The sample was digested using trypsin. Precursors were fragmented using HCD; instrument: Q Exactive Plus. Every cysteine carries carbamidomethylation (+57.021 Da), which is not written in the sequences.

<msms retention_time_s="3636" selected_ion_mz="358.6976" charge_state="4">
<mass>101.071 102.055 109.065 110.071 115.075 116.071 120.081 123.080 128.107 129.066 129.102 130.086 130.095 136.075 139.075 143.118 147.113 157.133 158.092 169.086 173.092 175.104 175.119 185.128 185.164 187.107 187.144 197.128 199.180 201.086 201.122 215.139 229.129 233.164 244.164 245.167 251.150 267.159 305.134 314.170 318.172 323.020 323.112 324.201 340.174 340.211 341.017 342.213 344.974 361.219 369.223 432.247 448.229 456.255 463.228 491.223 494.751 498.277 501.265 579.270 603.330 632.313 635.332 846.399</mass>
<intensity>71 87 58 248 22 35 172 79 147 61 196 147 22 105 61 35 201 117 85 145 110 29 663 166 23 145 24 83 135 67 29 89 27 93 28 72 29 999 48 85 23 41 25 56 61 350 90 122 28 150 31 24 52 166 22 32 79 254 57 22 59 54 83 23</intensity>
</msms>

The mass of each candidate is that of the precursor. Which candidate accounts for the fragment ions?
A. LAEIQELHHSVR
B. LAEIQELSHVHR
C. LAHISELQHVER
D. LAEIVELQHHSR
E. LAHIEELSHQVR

Choose A, LAEIQELHHSVR.

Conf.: confident
Explained peaks: 101.071 = Imm-Q, 102.055 = Imm-E, 110.071 = Imm-H, 157.133 = a_2, 158.092 = y_1-NH3, 175.119 = y_1, 185.128 = b_2, 314.170 = b_3, 318.172 = y_5(2+), 361.219 = y_3, 494.751 = y_8-NH3(2+), 498.277 = y_4, 635.332 = y_5